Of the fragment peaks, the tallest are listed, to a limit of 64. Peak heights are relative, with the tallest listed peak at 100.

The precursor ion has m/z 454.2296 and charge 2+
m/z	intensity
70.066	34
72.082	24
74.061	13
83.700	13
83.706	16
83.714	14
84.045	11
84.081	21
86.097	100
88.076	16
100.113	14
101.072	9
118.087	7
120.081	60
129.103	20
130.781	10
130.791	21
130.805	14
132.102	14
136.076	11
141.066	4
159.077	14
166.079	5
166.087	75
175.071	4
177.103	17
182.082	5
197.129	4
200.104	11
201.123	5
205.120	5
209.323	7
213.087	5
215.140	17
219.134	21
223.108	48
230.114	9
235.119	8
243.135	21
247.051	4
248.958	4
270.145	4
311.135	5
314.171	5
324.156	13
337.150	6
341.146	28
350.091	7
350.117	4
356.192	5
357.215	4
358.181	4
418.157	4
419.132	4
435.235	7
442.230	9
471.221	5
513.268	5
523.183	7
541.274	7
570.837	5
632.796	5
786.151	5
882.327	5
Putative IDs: {"LEAQAATGF": 0.99}
Chemical formula: C40H62N10O14 | Precursor error: -0.1 ppm | Matched intensity: 45% | Bond coverage: 7 of 8 | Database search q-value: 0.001 | Neutral mass: 906.445 Da
Fragment annotation:
86.097: immonium L/I
166.087: y1
120.081: immonium F
223.108: y2
243.135: b2
215.140: a2
74.061: immonium T
324.156: y3
84.045: immonium E-H2O
101.072: immonium Q
442.230: b4
230.114: int(ATG)
513.268: b5
314.171: b3

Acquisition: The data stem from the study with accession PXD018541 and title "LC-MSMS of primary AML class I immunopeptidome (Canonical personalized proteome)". Taxon: Homo sapiens. Sample conditions: material: leukemic blasts; clinical group: acute myeloid leukemia; extract: MHC class I peptides. No digest: the peptides were measured without adding a protease. Instrument used: Q Exactive HF.